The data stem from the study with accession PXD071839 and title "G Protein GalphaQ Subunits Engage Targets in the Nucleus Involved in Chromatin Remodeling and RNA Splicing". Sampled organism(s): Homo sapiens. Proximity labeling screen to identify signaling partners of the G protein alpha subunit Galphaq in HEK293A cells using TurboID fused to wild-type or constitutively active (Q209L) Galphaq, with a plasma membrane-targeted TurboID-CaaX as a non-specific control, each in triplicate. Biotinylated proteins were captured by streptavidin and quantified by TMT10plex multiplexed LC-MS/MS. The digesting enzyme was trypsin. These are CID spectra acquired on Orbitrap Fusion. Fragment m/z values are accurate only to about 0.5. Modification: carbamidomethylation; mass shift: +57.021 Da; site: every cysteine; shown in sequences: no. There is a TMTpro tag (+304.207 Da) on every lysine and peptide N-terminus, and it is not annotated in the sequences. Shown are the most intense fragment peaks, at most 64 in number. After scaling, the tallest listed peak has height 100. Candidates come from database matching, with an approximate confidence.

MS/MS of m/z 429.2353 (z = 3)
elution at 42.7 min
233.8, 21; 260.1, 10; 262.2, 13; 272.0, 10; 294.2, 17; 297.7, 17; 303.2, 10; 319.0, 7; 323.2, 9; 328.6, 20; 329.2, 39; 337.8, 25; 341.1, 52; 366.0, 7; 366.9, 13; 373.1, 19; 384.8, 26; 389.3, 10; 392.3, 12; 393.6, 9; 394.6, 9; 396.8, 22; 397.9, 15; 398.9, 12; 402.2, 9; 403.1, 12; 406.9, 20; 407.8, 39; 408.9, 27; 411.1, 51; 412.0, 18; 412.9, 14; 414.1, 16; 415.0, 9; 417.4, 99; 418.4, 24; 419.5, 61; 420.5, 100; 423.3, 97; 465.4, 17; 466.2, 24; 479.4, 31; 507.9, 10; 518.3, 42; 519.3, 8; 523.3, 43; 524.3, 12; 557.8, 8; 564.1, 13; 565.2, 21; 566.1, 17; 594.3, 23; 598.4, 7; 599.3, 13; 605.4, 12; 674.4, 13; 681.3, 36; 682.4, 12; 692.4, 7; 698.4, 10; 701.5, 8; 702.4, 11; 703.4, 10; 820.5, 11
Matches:
1) NVSSAGHGPR (0.99)
Modified residues: only the fixed ones | Formula: C47[13C]7H89N17[15N]2O17 | Theoretical neutral mass: 1284.6859 Da | Share of listed intensity explained: 42% | Cleavages seen: 7 of 9 | Source protein: GRB2-associated-binding protein 2 (GAB2, Q9UQC2) | Protein positions: 130-139 | Precursor neutral mass: 1284.684 Da | Order not fixed by the main ion series: N1-V2, P9-R10
Explained peaks:
233.8  y4^2
262.2  y5^2
297.7  y6^2
329.2  y3
341.1  y7^2
384.8  y8^2
411.1  b6^2
423.3  p-H2O^3
466.2  y4
479.4  b7^2
507.9  b8^2
518.3  b2
519.3  b2 M+1
523.3  y5
524.3  y5 M+1
594.3  y6
605.4  b3
674.4  b4-H2O
681.3  y7
682.4  y7 M+1
692.4  b4
820.5  b6